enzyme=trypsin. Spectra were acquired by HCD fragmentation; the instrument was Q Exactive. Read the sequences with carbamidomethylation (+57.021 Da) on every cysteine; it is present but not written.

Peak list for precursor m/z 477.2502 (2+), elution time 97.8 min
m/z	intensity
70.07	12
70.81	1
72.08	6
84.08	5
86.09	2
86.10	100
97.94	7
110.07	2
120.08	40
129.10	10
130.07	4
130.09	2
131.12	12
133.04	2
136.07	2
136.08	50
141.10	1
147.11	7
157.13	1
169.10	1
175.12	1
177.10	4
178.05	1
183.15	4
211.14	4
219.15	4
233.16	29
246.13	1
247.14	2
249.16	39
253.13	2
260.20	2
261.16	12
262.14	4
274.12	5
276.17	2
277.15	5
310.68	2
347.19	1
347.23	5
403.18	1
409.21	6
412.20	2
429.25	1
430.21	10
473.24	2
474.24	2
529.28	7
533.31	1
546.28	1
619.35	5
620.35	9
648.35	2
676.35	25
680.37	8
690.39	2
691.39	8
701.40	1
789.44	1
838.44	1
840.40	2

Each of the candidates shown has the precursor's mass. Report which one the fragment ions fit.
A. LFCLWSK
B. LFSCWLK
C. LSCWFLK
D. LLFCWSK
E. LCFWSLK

E. b and y ions that find a matching peak: 4 for A, 4 for B, 3 for C, 2 for D and 7 for E.

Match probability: 95%
Lower-ranked matches: LFWCSIK, 5%
Fragment matches for the first candidate: K-NH3 immonium at 84.08, L/I immonium at 86.10, F immonium at 120.08, y1-H2O+ at 129.10, y1-NH3+ at 130.09, C(cam) immonium at 133.04, y1+ at 147.11, a2+ at 246.13, y2+ at 260.20, b2+ at 274.12, y3+ at 347.23, b3-H2O+ at 403.18, y6-NH3++ at 412.20, y4+ at 533.31, y5+ at 680.37, y6+ at 840.40